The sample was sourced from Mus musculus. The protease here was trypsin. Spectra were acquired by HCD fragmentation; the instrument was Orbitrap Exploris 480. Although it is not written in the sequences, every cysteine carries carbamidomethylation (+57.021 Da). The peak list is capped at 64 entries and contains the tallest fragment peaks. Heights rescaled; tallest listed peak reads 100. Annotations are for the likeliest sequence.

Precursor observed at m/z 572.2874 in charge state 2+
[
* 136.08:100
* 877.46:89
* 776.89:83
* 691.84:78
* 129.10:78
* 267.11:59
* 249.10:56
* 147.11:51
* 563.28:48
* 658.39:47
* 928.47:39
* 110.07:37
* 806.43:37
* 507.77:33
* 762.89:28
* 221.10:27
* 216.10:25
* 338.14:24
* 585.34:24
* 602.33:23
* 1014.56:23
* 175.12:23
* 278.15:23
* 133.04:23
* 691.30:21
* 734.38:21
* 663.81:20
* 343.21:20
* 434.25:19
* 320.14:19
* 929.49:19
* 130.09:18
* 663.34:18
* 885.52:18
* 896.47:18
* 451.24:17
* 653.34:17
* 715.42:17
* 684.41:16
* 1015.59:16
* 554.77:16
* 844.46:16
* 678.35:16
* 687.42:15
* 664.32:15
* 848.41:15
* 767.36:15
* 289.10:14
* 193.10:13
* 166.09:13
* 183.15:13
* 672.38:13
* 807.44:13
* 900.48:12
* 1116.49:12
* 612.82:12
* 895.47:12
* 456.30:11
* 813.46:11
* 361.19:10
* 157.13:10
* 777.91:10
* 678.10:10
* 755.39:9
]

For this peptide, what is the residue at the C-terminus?
K, lysine.

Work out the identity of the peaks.
147.11 [y1]; 278.15 [y2]; 434.25 [y4]; 806.43 [y7]; 877.46 [y8]; 507.77 [y9 2+]; 267.11 [b2]; 338.14 [b3]; 451.24 [b4]; 767.36 [b7]; 129.10 [y1-H2O]; 130.09 [y1-NH3]; 249.10 [b2-H2O]; 320.14 [b3-H2O]; 848.41 [b8-H2O]; 563.28 [precursor-H2O 2+]; 110.07 [immonium H]; 133.04 [immonium C(cam)]

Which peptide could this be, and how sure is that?
  EHALCVGVMK: 0.99

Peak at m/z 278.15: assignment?
m/z 278.15 = y2; the last 2 residues (MK), charge 1+.

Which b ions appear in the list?
b2, b3, b4 and b7.

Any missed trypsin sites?
Missed cleavages: none.

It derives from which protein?
Malignant T-cell-amplified sequence 2 (Mcts2, Q9CQ21), residues 140 to 149.